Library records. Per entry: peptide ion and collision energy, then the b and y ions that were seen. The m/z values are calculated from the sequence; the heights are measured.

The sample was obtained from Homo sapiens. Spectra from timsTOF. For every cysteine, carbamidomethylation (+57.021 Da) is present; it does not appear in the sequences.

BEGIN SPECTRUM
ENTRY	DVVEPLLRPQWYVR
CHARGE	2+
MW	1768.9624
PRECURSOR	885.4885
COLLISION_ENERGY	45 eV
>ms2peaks
314.171,59 "b3"
437.251,61 "y3"
443.214,48 "b4"
623.330,41 "y4"
848.441,46 "y6"
922.536,85 "b8"
1019.588,100 "b9"
END SPECTRUM

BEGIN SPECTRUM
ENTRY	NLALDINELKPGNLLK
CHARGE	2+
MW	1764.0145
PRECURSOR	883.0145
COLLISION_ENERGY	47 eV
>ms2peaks
228.134,58 "b2"
299.171,75 "b3"
373.281,42 "y3"
412.255,42 "b4"
527.282,42 "b5"
544.345,66 "y5"
640.366,61 "b6"
641.398,61 "y6"
754.409,8 "b7"
769.493,32 "y7"
882.577,100 "y8"
883.452,53 "b8"
996.536,20 "b9"
1011.620,38 "y9"
1124.631,17 "b10"
1125.663,88 "y10"
1238.747,28 "y11"
1353.774,50 "y12"
1466.858,34 "y13"
END SPECTRUM

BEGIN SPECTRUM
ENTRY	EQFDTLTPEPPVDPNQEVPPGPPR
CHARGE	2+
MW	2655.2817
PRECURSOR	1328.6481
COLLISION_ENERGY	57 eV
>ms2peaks
523.299,14 "y5"
620.352,100 "y6"
621.251,43 "b5"
719.420,33 "y7"
734.336,44 "b6"
835.383,42 "b7"
976.521,49 "y9"
1061.479,49 "b9"
1187.617,29 "y11"
1302.644,34 "y12"
1469.679,6 "b13"
1595.818,60 "y15"
END SPECTRUM